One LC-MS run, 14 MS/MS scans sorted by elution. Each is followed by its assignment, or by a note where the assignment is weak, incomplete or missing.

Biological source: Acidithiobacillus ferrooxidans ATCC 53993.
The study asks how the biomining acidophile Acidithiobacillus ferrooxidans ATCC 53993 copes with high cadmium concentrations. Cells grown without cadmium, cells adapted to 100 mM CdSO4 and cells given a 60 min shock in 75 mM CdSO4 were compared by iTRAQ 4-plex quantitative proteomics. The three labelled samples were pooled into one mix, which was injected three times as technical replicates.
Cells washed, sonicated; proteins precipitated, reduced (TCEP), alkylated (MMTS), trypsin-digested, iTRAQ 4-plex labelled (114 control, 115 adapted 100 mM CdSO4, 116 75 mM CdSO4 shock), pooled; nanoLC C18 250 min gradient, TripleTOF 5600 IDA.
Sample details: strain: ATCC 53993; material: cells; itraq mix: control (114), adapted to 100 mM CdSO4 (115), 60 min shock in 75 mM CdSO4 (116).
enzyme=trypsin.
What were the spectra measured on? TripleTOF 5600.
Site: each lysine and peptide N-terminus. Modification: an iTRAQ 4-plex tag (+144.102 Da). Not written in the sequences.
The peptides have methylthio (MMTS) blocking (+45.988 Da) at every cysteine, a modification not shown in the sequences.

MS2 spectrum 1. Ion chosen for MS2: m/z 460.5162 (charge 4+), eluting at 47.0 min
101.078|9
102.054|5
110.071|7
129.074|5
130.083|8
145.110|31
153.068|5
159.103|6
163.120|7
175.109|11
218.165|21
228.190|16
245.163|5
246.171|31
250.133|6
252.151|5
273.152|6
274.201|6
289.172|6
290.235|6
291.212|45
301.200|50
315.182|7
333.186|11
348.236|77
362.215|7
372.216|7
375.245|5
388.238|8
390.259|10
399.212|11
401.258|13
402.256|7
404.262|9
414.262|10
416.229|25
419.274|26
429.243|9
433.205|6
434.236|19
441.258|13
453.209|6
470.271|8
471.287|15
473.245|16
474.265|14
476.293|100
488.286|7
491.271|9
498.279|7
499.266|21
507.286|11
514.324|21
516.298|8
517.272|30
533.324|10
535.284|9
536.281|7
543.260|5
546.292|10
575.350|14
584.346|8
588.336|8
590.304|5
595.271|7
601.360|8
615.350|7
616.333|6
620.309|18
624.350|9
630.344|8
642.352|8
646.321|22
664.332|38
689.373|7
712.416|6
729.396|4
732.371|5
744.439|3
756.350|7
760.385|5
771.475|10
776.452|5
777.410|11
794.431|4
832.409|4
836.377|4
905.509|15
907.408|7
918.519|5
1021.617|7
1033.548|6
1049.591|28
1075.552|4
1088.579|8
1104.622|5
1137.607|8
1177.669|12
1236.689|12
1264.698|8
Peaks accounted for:
| m/z | ion |
|---|---|
| 291.21 | y1 |
| 348.24 | y2 |
| 419.27 | y3 |
| 476.29 | y4 |
| 333.19 | b2 |
| 434.24 | b3 |
| 535.28 | b4 |
| 664.33 | b5 |
| 777.41 | b6 |
| 1049.59 | b7 |
| 1177.67 | b8 |
| 1264.70 | b9 |
| 315.18 | b2-H2O |
| 416.23 | b3-H2O |
| 517.27 | b4-H2O |
| 646.32 | b5-H2O |
| 516.30 | b7-H2O^2 |
| 624.35 | b9-NH3^2 |
| 218.17 | a1 |
| 507.29 | a4 |
| 1021.62 | a7 |
| 102.05 | Imm-E |
| 145.11 | whole tag |
Hits:
* TSTTEIKQSVGAGK: 99%

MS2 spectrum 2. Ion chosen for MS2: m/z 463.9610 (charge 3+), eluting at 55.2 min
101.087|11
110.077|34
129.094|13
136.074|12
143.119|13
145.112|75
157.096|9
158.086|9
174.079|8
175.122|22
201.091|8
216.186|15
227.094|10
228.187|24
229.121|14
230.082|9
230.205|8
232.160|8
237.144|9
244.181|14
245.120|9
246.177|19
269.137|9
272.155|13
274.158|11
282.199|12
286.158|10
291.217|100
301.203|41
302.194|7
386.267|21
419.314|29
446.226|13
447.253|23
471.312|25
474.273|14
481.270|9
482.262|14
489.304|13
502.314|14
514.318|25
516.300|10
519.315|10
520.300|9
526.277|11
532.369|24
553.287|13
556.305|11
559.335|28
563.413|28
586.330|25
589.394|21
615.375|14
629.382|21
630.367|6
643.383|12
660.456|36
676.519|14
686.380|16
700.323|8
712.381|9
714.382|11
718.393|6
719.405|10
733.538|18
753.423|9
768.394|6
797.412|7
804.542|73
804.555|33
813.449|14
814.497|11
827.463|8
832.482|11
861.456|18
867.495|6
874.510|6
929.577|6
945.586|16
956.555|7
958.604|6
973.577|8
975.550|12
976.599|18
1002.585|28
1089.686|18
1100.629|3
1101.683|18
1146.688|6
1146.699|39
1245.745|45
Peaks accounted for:
| m/z | ion |
|---|---|
| 291.22 | y1 |
| 563.41 | y2 |
| 804.56 | y5 |
| 976.60 | y7 |
| 1089.69 | y8 |
| 1146.70 | y9 |
| 244.18 | b1 |
| 301.20 | b2 |
| 471.31 | b4 |
| 586.33 | b5 |
| 714.38 | b7 |
| 827.46 | b8 |
| 958.60 | y7-H2O |
| 216.19 | a1 |
Hits:
* VGLGDAGLKK: 99%

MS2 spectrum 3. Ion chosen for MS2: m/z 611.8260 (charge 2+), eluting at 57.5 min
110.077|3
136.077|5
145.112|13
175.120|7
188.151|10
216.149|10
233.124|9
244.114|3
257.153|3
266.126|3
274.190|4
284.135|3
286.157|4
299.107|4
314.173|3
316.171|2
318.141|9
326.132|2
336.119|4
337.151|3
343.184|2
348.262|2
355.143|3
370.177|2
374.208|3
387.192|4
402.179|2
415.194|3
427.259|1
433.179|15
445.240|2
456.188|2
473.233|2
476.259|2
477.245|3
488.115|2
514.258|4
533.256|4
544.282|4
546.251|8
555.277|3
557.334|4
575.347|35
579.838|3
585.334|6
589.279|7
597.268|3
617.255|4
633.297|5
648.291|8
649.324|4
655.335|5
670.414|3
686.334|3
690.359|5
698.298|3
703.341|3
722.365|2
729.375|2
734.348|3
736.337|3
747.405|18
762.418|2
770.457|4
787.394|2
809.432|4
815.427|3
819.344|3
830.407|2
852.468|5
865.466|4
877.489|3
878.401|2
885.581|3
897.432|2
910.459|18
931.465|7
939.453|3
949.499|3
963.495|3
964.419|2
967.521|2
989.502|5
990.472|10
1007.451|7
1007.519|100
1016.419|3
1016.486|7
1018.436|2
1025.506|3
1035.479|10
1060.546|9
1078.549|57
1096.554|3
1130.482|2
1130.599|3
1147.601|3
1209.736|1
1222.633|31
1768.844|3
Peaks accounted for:
| m/z | ion |
|---|---|
| 175.12 | y1 |
| 274.19 | y2 |
| 575.35 | y5 |
| 747.41 | y7 |
| 374.21 | y7^2 |
| 910.46 | y8 |
| 1007.52 | y9 |
| 216.15 | b1 |
| 476.26 | b3 |
| 445.24 | y4-NH3 |
| 557.33 | y5-H2O |
| 729.38 | y7-H2O |
| 989.50 | y9-H2O |
| 990.47 | y9-NH3 |
| 830.41 | b7-H2O |
| 931.47 | b8-H2O |
| 188.15 | a1 |
| 336.12 | YGD internal |
| 136.08 | Imm-Y |
Hits:
* APYGDLSTVR: 99%

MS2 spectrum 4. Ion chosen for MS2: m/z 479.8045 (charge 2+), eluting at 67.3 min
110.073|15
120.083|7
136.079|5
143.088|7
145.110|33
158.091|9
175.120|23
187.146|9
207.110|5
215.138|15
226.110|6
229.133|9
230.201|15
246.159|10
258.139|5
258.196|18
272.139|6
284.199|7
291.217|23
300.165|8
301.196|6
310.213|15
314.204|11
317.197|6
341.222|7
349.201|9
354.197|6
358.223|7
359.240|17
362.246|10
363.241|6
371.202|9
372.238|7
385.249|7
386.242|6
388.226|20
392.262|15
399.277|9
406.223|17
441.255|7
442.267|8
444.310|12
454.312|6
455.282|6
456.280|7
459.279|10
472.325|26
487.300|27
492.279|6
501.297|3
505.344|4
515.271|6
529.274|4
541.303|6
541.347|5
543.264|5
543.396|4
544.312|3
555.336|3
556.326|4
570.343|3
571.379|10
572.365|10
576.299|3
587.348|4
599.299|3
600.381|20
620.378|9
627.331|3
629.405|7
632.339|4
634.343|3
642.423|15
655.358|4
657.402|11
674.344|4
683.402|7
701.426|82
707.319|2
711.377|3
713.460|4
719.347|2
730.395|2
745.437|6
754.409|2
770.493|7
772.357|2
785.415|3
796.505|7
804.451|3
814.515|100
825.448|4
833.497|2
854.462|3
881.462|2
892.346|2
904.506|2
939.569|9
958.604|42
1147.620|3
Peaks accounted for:
| m/z | ion |
|---|---|
| 175.12 | y1 |
| 246.16 | y2 |
| 317.20 | y3 |
| 388.23 | y4 |
| 487.30 | y5 |
| 600.38 | y6 |
| 701.43 | y7 |
| 258.20 | b1 |
| 359.24 | b2 |
| 472.33 | b3 |
| 642.42 | b5 |
| 713.46 | b6 |
| 158.09 | y1-NH3 |
| 229.13 | y2-NH3 |
| 300.17 | y3-NH3 |
| 371.20 | y4-NH3 |
| 454.31 | b3-H2O |
| 230.20 | a1 |
| 314.20 | TLV internal |
| 145.11 | whole tag |
Hits:
* LTLVAAAR: 99%

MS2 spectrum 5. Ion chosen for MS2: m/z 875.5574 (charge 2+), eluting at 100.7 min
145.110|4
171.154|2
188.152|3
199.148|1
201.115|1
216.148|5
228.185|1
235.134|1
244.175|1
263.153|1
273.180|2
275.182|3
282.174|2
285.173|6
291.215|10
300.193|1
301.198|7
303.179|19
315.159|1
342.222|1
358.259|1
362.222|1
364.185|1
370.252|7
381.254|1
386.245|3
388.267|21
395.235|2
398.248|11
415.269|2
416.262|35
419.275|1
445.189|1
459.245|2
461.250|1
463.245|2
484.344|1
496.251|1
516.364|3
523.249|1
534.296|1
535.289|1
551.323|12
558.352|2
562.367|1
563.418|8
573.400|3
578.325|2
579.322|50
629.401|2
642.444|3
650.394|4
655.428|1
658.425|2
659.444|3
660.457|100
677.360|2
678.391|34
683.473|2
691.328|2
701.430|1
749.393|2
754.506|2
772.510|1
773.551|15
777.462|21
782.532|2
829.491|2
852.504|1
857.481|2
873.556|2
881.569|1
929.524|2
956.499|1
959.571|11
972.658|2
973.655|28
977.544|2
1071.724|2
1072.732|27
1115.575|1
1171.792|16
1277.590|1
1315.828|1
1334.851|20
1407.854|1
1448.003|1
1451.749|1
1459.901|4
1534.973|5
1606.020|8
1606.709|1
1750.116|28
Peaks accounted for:
| m/z | ion |
|---|---|
| 291.22 | y1 |
| 563.42 | y2 |
| 660.46 | y3 |
| 773.55 | y4 |
| 973.66 | y6 |
| 1072.73 | y7 |
| 1171.79 | y8 |
| 1334.85 | y9 |
| 1534.97 | y11 |
| 216.15 | b1 |
| 303.18 | b2 |
| 416.26 | b3 |
| 579.32 | b4 |
| 678.39 | b5 |
| 777.46 | b6 |
| 1459.90 | b11 |
| 285.17 | b2-H2O |
| 398.25 | b3-H2O |
| 959.57 | b8-H2O |
| 188.15 | a1 |
| 275.18 | a2 |
| 388.27 | a3 |
| 650.39 | a5 |
| 1750.12 | parent |
| 300.19 | VVT internal |
| 364.19 | SIY internal |
| 145.11 | whole tag |
Hits:
* ASIYVVVTLPKK: 99%

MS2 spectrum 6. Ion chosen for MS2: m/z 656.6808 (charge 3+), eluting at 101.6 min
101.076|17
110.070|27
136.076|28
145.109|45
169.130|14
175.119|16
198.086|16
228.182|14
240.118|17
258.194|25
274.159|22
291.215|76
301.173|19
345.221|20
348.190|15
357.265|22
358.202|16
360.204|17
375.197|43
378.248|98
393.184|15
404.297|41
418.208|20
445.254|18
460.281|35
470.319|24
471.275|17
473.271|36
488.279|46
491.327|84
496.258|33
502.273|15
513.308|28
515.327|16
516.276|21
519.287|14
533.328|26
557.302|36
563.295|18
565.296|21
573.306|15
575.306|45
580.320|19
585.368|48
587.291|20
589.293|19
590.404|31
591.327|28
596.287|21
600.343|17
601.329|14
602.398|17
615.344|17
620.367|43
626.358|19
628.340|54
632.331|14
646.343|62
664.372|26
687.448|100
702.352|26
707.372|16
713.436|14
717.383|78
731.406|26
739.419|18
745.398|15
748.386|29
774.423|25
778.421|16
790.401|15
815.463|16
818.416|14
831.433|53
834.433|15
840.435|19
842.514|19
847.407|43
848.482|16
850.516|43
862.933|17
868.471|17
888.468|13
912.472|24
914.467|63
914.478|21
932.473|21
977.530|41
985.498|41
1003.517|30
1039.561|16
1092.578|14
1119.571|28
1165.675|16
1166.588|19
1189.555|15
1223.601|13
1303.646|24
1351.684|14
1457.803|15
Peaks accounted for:
| m/z | ion |
|---|---|
| 175.12 | y1 |
| 664.37 | y5 |
| 977.53 | y8 |
| 1092.58 | y9 |
| 1223.60 | y10 |
| 834.43 | y13^2 |
| 862.93 | y14^2 |
| 496.26 | b7^2 |
| 587.29 | b9-H2O^2 |
| 888.47 | b14-H2O^2 |
| 136.08 | Imm-Y |
| 145.11 | whole tag |
Hits:
* VGGDKMDEAIVNYIR: 90%

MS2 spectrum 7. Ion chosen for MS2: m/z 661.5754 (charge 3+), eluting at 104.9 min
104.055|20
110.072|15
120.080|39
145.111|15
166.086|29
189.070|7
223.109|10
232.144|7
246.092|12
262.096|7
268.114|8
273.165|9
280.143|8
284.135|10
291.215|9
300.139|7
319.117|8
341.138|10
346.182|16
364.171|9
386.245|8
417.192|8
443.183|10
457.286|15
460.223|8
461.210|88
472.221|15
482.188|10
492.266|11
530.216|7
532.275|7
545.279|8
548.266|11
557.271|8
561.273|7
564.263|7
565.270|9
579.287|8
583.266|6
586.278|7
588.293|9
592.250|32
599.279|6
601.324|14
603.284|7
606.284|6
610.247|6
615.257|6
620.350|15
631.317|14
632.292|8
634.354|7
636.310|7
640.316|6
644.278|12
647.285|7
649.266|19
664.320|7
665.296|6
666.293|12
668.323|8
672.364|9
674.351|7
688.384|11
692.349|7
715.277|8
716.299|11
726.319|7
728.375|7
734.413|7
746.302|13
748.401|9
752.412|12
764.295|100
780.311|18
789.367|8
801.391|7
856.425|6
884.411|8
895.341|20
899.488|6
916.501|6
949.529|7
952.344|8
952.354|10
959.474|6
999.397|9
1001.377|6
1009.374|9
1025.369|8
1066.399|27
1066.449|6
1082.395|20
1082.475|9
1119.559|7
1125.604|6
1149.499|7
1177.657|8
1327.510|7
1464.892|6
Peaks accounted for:
| m/z | ion |
|---|---|
| 166.09 | y1 |
| 223.11 | y2 |
| 232.14 | b1 |
| 346.18 | b3 |
| 461.21 | b4 |
| 592.25 | b5 |
| 649.27 | b6 |
| 764.30 | b7 |
| 895.34 | b8 |
| 952.35 | b9 |
| 1009.37 | b10 |
| 1066.40 | b11 |
| 1327.51 | b14 |
| 746.30 | b7-H2O |
| 246.09 | MGG internal |
| 104.06 | Imm-M |
| 120.08 | Imm-F |
Hits:
* SGGDMGDMGGGM[Oxidation]GGMGGMGGF: 35%
* SGGDMGDMGGGMGGMGGM[Oxidation]GGF: 30%
* SGGDMGDMGGGMGGM[Oxidation]GGMGGF: 30%

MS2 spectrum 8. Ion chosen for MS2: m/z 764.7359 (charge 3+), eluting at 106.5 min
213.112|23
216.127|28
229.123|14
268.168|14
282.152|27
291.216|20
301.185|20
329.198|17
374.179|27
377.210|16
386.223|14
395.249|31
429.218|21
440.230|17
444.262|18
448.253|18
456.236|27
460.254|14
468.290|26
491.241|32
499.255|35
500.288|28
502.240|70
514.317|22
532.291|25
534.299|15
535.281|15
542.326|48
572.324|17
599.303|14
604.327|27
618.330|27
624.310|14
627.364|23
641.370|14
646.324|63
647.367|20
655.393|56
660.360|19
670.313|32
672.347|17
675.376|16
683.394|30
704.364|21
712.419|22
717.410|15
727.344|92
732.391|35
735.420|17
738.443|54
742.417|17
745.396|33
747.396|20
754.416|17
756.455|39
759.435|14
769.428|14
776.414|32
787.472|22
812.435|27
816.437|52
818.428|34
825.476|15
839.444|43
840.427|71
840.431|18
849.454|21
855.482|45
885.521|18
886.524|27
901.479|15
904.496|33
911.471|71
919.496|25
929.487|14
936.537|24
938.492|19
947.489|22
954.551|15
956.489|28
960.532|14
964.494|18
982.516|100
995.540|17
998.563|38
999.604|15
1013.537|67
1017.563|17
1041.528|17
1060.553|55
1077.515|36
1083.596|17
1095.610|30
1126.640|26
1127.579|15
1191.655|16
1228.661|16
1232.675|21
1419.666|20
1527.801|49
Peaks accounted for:
| m/z | ion |
|---|---|
| 377.21 | y3 |
| 448.25 | y4 |
| 776.41 | y7 |
| 904.50 | y8 |
| 1017.56 | y9 |
| 1232.68 | y11 |
| 901.48 | y16^2 |
| 491.24 | b3 |
| 604.33 | b4 |
| 732.39 | b5 |
| 947.49 | b7 |
| 1060.55 | b8 |
| 500.29 | y9-H2O^2 |
Hits:
* QM[Oxidation]ALQSQITNLQSQIATTR: 90%

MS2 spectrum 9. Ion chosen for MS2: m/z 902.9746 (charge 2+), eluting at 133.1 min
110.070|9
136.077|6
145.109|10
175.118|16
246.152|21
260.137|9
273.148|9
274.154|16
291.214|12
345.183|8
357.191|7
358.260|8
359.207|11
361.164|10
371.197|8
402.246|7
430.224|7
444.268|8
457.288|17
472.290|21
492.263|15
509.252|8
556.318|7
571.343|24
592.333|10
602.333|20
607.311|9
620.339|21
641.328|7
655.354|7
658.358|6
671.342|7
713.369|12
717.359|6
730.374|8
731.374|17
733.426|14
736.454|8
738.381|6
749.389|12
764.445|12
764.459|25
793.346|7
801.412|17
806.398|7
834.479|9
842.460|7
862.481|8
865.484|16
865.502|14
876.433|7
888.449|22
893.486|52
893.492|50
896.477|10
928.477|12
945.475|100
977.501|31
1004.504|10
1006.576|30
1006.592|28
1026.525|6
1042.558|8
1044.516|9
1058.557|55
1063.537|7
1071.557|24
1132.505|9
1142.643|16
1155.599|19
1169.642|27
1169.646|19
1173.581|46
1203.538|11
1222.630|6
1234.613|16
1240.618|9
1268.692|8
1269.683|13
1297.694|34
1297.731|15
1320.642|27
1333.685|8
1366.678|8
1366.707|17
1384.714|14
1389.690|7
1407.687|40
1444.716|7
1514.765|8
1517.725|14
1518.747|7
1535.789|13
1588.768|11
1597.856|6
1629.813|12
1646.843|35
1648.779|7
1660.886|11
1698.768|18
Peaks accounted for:
| m/z | ion |
|---|---|
| 175.12 | y1 |
| 246.15 | y2 |
| 671.34 | y7 |
| 1071.56 | y11 |
| 1234.61 | y12 |
| 1333.69 | y13 |
| 260.14 | b1 |
| 359.21 | b2 |
| 472.29 | b3 |
| 136.08 | Imm-Y |
| 145.11 | whole tag |
Hits:
* DVLVYPFGVPGVGDAR: 90%

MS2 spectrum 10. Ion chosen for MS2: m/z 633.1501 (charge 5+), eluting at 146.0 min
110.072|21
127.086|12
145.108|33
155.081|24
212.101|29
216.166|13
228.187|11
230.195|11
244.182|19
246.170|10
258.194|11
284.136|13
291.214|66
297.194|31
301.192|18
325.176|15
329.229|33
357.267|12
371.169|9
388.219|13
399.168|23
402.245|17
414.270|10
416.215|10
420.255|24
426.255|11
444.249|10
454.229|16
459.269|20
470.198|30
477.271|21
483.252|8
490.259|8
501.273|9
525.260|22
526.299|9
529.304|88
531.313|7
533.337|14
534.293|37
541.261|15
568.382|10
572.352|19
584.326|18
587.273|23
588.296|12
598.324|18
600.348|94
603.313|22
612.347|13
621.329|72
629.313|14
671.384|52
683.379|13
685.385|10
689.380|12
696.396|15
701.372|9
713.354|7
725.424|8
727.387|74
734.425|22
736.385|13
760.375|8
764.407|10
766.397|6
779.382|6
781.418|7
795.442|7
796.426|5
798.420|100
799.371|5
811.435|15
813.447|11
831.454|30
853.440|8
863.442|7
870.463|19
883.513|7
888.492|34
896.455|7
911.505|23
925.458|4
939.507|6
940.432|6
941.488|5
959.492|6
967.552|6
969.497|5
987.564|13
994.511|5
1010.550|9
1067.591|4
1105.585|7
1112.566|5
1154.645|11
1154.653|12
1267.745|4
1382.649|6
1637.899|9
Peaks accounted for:
| m/z | ion |
|---|---|
| 291.21 | y1 |
| 420.26 | y2 |
| 533.34 | y3 |
| 696.40 | y4 |
| 811.44 | y5 |
| 1154.65 | y7 |
| 1267.75 | y8 |
| 244.18 | b1 |
| 357.27 | b2 |
| 529.30 | b4 |
| 600.35 | b5 |
| 671.38 | b6 |
| 870.46 | b8 |
| 967.55 | b9 |
| 402.25 | y2-H2O |
| 1637.90 | y11-NH3 |
| 911.51 | y13-NH3^2 |
| 781.42 | b7-H2O |
| 853.44 | b8-NH3 |
| 572.35 | a5 |
| 212.10 | PGG internal |
| 454.23 | PGGIE internal |
| 459.27 | AKD internal |
| 145.11 | whole tag |
Hits:
* VIGDAAQAPGGIEALQMQLAKDYIEK: 99%

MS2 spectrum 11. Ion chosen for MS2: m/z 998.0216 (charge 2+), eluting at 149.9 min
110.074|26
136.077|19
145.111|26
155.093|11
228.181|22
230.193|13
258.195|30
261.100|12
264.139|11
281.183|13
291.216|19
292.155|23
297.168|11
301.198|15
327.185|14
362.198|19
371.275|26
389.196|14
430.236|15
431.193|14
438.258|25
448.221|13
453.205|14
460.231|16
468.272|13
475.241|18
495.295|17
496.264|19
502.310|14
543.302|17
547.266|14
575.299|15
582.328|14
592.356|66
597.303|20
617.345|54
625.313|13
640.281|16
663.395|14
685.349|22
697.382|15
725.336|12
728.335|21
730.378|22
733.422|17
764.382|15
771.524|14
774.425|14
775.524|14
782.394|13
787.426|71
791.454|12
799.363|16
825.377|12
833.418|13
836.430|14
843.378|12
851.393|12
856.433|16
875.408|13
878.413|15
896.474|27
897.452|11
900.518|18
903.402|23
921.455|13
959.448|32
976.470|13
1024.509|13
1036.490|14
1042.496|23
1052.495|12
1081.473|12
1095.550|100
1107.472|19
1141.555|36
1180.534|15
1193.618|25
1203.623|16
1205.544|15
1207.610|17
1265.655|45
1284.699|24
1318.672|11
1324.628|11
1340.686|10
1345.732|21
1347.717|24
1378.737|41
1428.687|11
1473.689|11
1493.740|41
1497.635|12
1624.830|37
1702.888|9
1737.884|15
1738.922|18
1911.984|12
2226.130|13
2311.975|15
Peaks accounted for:
| m/z | ion |
|---|---|
| 1095.55 | y9 |
| 1265.66 | y11 |
| 1378.74 | y12 |
| 1493.74 | y13 |
| 1624.83 | y14 |
| 1737.88 | y15 |
| 258.20 | b1 |
| 371.28 | b2 |
| 502.31 | b3 |
| 617.35 | b4 |
| 900.52 | b7 |
| 1284.70 | b11-H2O |
| 230.19 | a1 |
| 136.08 | Imm-Y |
Hits:
* ILMDIGIPYAAQYVQR: 90%

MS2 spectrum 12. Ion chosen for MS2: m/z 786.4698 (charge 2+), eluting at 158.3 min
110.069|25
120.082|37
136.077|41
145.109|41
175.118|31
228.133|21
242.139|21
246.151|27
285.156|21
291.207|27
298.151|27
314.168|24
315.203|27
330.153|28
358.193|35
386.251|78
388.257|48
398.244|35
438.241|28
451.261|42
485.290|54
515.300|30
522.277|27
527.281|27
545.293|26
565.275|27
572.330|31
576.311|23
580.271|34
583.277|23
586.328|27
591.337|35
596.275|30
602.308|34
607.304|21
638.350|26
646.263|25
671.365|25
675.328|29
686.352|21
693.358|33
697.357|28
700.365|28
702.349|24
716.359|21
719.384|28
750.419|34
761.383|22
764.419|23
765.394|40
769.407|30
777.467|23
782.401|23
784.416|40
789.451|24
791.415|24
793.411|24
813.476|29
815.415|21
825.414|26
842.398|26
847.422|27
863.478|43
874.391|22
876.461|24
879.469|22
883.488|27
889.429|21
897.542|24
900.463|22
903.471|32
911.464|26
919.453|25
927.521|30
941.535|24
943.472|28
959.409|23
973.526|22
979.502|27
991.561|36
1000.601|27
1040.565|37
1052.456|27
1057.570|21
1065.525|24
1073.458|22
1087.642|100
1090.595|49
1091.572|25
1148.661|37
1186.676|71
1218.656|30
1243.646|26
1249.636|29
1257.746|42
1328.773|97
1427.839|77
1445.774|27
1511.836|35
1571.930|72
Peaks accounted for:
| m/z | ion |
|---|---|
| 175.12 | y1 |
| 1000.60 | y9 |
| 1087.64 | y10 |
| 1186.68 | y11 |
| 1257.75 | y12 |
| 1328.77 | y13 |
| 386.25 | b3 |
| 515.30 | y4-NH3 |
| 586.33 | y5-NH3 |
| 813.48 | y7-NH3 |
| 777.47 | parent-H2O^2 |
| 145.11 | whole tag |
Hits:
* VAAVSGLNLAMLLR: 90%

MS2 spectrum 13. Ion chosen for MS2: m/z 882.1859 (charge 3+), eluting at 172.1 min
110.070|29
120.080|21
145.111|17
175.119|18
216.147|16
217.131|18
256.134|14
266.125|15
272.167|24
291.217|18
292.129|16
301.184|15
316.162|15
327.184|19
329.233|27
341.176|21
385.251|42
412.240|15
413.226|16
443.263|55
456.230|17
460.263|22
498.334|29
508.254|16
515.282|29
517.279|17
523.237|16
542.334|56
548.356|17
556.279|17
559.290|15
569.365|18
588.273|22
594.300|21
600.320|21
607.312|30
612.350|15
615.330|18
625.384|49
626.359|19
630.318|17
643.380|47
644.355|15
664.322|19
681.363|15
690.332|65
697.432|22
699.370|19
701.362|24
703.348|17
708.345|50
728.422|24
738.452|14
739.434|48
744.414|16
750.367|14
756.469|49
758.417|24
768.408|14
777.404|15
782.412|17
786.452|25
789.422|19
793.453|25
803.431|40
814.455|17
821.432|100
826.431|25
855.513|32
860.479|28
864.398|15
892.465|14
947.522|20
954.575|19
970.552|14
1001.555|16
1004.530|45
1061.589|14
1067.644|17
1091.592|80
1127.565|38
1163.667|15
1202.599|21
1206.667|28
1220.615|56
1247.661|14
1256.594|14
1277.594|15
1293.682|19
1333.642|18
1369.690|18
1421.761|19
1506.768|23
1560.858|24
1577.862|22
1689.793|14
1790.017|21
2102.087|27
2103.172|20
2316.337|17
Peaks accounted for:
| m/z | ion |
|---|---|
| 175.12 | y1 |
| 786.45 | y7 |
| 1577.86 | y16 |
| 789.42 | y16^2 |
| 1790.02 | y18 |
| 2316.34 | y23 |
| 216.15 | b1 |
| 329.23 | b2 |
| 443.26 | b3 |
| 542.33 | b4 |
| 643.38 | b5 |
| 756.47 | b6 |
| 612.35 | y5-H2O |
| 1206.67 | y12-NH3 |
| 1560.86 | y16-NH3 |
| 625.38 | b5-H2O |
| 626.36 | b5-NH3 |
| 738.45 | b6-H2O |
| 739.43 | b6-NH3 |
Hits:
* ALNVTLVVIGPEAPLVAGVGDALRR: 90%

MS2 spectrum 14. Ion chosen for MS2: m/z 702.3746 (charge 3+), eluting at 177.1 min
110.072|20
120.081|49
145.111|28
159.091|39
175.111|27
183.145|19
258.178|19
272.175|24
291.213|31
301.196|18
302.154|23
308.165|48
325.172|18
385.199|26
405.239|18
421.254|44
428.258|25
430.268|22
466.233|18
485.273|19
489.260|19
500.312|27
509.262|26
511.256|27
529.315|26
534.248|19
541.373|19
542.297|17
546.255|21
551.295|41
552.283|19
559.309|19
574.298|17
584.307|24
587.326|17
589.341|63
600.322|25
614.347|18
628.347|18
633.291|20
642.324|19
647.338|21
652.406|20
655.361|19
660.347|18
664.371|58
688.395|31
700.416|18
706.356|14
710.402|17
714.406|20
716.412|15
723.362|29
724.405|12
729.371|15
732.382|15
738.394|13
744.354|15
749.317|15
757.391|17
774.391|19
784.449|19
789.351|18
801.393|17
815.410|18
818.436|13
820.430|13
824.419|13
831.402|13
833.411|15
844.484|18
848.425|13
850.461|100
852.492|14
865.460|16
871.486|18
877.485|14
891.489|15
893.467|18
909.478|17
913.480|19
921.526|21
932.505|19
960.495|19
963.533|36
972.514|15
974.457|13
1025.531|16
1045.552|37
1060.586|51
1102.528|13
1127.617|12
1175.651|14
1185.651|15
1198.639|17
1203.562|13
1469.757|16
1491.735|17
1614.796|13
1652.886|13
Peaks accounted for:
| m/z | ion |
|---|---|
| 551.30 | y5 |
| 664.37 | y6 |
| 850.46 | y7 |
| 963.53 | y8 |
| 1060.59 | y9 |
| 308.17 | b1 |
| 421.25 | b2 |
| 589.34 | b4 |
| 1045.55 | b8 |
| 647.34 | y6-NH3 |
| 833.41 | y7-NH3 |
| 913.48 | b7-H2O |
| 120.08 | Imm-F |
| 159.09 | Imm-W |
Hits:
* YIPALNDNPLWIAAFSR: 90%